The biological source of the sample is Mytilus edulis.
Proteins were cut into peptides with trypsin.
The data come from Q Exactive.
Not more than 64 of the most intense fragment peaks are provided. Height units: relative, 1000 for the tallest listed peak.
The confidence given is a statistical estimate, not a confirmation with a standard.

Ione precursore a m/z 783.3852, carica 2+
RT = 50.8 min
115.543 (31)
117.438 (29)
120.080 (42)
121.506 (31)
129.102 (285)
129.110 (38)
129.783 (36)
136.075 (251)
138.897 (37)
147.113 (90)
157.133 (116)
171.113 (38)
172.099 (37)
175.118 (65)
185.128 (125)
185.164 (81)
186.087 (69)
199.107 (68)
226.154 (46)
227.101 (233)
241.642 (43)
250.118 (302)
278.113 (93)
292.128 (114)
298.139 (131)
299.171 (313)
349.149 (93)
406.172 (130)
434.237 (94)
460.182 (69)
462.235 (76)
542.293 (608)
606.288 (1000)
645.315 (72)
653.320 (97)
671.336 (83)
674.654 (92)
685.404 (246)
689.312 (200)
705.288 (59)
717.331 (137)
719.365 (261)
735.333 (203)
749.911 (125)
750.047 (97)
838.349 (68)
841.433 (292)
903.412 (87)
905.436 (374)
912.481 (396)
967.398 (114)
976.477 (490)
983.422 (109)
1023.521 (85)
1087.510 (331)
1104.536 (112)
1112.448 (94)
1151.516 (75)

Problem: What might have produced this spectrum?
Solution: IANYQAGIEPNM(ox)TK
Match confidence: confident

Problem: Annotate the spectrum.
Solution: 147.113 = y_1 +K, 606.288 = y_5, 735.333 = y_6 +E, 905.436 = y_8 +GI, 976.477 = y_9 +A, 1104.536 = y_10 +Q, 185.128 = b_2 +IA, 299.171 = b_3 +N, 462.235 = b_4 +Y, 129.102 = y_1-H2O, 542.293 = y_5-CH4SO, 671.336 = y_6-CH4SO, 717.331 = y_6-H2O, 912.481 = y_9-CH4SO, 1087.510 = y_10-NH3, 157.133 = a_2, 434.237 = a_4, 349.149 = internal ANY, 406.172 = internal NYQ, 460.182 = internal PNM(ox)T, 136.075 = Y immonium

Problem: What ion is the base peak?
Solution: The peak at m/z 606.288 is assigned to y_5, which represents the last 5 residues (PNMTK), charge 1+.

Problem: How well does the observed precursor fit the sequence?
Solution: With a calculated m/z of 783.3850, the error comes to +0.2 ppm.